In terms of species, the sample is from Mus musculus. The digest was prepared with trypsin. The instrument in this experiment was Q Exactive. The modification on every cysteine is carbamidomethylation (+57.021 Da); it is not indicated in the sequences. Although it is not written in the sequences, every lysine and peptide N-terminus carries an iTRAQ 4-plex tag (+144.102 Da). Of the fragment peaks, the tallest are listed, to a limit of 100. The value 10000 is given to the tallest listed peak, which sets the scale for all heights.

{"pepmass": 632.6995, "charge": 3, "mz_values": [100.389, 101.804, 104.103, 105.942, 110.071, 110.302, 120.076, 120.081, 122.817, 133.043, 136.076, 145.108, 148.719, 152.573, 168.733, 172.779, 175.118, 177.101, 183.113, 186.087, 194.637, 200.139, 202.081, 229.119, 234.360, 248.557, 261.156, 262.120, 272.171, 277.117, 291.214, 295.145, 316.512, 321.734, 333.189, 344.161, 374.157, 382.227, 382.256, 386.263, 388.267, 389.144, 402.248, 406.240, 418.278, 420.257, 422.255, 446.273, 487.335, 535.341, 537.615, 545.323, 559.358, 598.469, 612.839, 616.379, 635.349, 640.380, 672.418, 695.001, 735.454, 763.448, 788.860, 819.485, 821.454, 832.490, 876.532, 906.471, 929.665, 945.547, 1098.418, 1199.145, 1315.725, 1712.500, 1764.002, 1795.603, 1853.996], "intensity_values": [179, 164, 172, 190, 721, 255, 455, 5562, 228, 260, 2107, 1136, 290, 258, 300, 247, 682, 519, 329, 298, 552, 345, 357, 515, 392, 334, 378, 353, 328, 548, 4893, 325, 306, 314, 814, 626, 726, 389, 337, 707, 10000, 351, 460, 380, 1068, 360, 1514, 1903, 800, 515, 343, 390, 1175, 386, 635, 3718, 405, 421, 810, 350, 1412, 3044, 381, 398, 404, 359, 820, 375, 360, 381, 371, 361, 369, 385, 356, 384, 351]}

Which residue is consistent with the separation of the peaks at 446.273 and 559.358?
The gap equals 113.085 and corresponds to leucine or isoleucine (L/I), which has a residue mass of 113.084.

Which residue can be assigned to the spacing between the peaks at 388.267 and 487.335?
The spacing of 99.068 matches valine (V), whose residue mass is 99.068.

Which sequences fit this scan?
{"STILGFISNFGQVPK": "almost certain"}

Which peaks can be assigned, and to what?
120.081: immonium F, 145.108: tag ion, 186.087: GQ internal, 194.637: y2^2, 202.081: SN internal, 262.120: NF internal, 291.214: y1, 333.189: b2, 388.267: y2, 418.278: a3, 446.273: b3, 487.335: y3, 559.358: b4, 616.379: b5, 672.418: y5, 735.454: a6, 763.448: b6, 819.485: y6, 876.532: b7, 945.547: b8-H2O